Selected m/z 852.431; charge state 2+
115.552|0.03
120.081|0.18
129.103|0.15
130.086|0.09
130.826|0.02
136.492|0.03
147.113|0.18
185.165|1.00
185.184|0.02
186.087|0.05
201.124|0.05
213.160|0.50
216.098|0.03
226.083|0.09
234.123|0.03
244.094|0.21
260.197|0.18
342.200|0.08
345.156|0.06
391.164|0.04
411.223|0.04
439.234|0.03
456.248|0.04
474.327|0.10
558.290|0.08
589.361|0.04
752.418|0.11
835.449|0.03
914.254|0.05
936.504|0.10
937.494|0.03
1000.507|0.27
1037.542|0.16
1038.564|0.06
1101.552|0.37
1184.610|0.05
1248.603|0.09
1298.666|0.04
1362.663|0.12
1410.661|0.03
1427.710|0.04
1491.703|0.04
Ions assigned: 120.081: imm(F), 129.103: y1-H2O, 130.086: y1-NH3, 147.113: y1, 185.165: a2, 213.160: b2, 216.098: int. EN-CO, 226.083: int. EN-H2O, 244.094: int. EN, 260.197: y2, 342.200: b3, 391.164: int. ENF, 456.248: b4, 474.327: y4, 589.361: y5, 752.418: y6, 936.504: y8-CH4SO, 1000.507: y8, 1101.552: y9, 1248.603: y10, 1298.666: y11-CH4SO, 1362.663: y11, 1427.710: y12-CH4SO, 1491.703: y12
Top hit: LVENFTTM(ox)YDTILK (confident, 99%)
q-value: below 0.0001 | Taxon: Bacillus subtilis | Precursor neutral mass: 1702.847 Da

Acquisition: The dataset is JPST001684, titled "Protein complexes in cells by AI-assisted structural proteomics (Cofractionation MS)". Taxonomy: Bacillus subtilis subsp. subtilis str. 168. Experimental condition: strain: 168. Digestion was done with trypsin. Instrument for these spectra: Q Exactive.